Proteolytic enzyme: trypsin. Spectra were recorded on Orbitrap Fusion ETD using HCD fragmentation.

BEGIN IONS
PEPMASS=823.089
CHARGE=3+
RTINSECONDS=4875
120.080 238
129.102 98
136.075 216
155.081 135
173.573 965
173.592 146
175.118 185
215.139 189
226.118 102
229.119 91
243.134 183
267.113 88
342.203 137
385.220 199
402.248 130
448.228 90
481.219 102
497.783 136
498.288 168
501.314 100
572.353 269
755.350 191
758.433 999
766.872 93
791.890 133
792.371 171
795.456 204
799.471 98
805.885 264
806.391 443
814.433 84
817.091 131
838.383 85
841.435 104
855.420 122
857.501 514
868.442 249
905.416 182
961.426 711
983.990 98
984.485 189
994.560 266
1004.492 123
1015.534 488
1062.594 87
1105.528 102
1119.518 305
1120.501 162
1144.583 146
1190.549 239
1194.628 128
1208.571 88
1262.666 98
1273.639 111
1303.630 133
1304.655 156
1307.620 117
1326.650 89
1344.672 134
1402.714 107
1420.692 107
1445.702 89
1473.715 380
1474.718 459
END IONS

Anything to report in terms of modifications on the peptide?
No modifications to list.

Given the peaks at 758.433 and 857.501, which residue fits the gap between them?
The match is valine (V): gap 99.068, residue mass 99.068.

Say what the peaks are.
| m/z | ion |
|---|---|
| 175.118 | y1 +R |
| 402.248 | y3 +VQ |
| 501.314 | y4 +V |
| 572.353 | y5 +A |
| 758.433 | y6 +W |
| 857.501 | y7 +V |
| 994.560 | y8 +H |
| 497.783 | y8++ |
| 1194.628 | y10 +AE |
| 385.220 | b3 +RLD |
| 799.471 | b7 |
| 1015.534 | b9 +TD |
| 1144.583 | b10 +E |
| 1273.639 | b11 +E |
| 1344.672 | b12 +A |
| 1473.715 | b13 +E |
| 805.885 | b14++ +H |
| 855.420 | b15++ +V |
| 983.990 | b17++ +WA |
| 1326.650 | b12-H2O |
| 817.091 | precursor-H2O+++ |
| 342.203 | internal-LDL |
| 498.288 | y8++ 13C |
| 806.391 | b14++ 13C |
| 984.485 | b17++ 13C |
| 1474.718 | b13 13C |

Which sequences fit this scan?
1. RLDLSTLTDEEAEHVWAVVQR [0.99]